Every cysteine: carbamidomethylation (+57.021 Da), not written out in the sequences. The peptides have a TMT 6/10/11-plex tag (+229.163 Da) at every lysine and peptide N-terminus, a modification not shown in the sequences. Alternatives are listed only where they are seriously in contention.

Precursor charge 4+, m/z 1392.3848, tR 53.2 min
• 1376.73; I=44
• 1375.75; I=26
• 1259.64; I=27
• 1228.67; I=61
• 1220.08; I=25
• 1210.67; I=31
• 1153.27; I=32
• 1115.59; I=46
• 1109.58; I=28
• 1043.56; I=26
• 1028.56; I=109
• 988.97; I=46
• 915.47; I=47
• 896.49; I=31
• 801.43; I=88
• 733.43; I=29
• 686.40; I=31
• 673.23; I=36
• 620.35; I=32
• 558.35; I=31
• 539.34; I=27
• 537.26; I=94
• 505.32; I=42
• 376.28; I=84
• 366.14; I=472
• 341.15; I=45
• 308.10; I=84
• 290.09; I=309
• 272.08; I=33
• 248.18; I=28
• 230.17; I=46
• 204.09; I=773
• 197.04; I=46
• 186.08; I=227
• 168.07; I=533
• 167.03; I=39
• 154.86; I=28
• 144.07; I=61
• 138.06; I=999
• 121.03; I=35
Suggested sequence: no confident match
Measured neutral mass: 5565.510 Da

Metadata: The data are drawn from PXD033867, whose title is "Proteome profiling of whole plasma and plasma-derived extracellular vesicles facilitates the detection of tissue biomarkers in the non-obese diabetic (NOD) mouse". Organism of origin: Mus musculus. Plasma from pre-diabetic NOD mice (a type 1 diabetes model) was profiled as whole depleted plasma and as plasma-derived extracellular vesicle fractions. The aim was to test whether parallel analysis increases proteome depth and helps find tissue-enriched proteins. Recorded for this sample: strain: NOD; fraction: HiRIEF fraction 02. Peptides were produced with trypsin as the protease. The mass spectrometer used was Q Exactive HF, with HCD as the fragmentation method.